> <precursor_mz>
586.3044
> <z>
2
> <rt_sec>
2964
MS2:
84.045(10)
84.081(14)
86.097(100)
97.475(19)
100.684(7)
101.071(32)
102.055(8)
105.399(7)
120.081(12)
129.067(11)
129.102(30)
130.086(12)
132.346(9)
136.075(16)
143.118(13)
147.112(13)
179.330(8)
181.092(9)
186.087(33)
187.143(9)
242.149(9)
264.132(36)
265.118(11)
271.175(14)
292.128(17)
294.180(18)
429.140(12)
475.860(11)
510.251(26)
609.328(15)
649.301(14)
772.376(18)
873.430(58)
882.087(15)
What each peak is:
y1: 147.112
y2: 294.180
y4: 510.251
y5: 609.328
y6: 772.376
y7: 873.430
b2: 129.067
b3: 186.087
y1-H2O: 129.102
y1-NH3: 130.086
a2: 101.071
internal AGL: 242.149
internal TY: 265.118
imm(E-H2O): 84.045
imm(K-NH3): 84.081
imm(L/I): 86.097
imm(E): 102.055
imm(F): 120.081
imm(Y): 136.075
Assignment: GAGLTYVSEFK (99%)
Monoisotopic mass: 1170.5921 Da
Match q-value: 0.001
Source protein: Uncharacterized protein (GSPATT00003539001, A0E5V9)
Position in protein: 5-15
Neutral mass: 1170.594 Da
Residues the ladder does not order: G1-A2, S8-E9

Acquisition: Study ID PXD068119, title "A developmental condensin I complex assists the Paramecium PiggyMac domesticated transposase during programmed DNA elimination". Derived from Paramecium tetraurelia. Digestion of the proteins employed trypsin. The measurements were made on timsTOF Pro 2.